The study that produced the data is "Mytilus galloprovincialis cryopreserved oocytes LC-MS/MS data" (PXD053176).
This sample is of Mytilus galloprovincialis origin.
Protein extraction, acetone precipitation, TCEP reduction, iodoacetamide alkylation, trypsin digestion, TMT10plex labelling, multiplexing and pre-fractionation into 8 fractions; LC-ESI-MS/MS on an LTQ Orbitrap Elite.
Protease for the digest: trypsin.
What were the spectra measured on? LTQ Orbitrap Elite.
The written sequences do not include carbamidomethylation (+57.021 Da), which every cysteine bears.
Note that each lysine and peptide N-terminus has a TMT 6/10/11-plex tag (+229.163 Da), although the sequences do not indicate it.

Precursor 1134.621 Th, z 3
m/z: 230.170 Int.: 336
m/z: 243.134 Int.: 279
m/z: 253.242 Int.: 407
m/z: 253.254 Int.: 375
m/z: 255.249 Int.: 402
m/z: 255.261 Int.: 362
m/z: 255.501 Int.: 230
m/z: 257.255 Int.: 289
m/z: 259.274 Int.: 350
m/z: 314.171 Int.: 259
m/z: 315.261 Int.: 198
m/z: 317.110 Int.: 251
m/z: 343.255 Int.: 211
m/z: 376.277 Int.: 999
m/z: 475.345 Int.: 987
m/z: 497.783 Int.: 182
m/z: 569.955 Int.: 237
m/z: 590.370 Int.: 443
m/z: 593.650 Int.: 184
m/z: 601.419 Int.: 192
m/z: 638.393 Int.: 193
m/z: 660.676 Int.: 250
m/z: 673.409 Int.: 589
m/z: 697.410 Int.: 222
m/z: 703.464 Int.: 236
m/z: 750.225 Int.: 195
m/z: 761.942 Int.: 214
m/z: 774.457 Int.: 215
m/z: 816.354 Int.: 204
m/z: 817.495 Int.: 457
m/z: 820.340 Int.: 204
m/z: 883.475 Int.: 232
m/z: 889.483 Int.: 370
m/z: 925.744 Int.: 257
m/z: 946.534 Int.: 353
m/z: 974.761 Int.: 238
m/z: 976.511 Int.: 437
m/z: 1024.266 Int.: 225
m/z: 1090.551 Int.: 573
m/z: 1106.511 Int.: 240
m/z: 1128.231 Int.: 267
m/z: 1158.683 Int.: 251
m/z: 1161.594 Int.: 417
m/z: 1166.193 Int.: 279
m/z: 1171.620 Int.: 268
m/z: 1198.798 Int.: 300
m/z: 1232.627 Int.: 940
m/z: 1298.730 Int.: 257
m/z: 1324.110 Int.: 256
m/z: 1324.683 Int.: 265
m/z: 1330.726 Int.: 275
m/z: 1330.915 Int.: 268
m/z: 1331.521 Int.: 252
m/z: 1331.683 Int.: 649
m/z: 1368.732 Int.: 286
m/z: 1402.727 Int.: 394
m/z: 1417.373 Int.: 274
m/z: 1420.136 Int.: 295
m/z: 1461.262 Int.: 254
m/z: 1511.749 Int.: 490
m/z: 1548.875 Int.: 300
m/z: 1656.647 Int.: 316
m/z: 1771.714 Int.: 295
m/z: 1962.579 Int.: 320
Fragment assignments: y1 +K at 376.28, y2 +V at 475.35, y3 +D at 590.37, y4 +I at 703.46, y5 +N at 817.50, y6 +E at 946.53, y8 +IV at 1158.68, b1 +I at 343.26, b4 +TTQ at 673.41, b5 +T at 774.46, b6 +D at 889.48, b7 +S at 976.51, b8 +N at 1090.55, b9 +A at 1161.59, b10 +A at 1232.63, b11 +V at 1331.68, b12 +A at 1402.73, a1 at 315.26, int(IE) at 243.13, int(IEA) at 314.17, int(DSN) at 317.11, whole tag at 230.17
Potential peptides:
- ITTQTDSNAAVANSDLVIEAIVENIDVK, probability 99%
Backbone bonds with an ion: 17 of 27; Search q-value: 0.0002; Source protein: 3-hydroxyacyl-CoA dehydrogenase (MGAL_10B063718, A0A8B6DN32); Protein positions: 95-122; Species: Mytilus galloprovincialis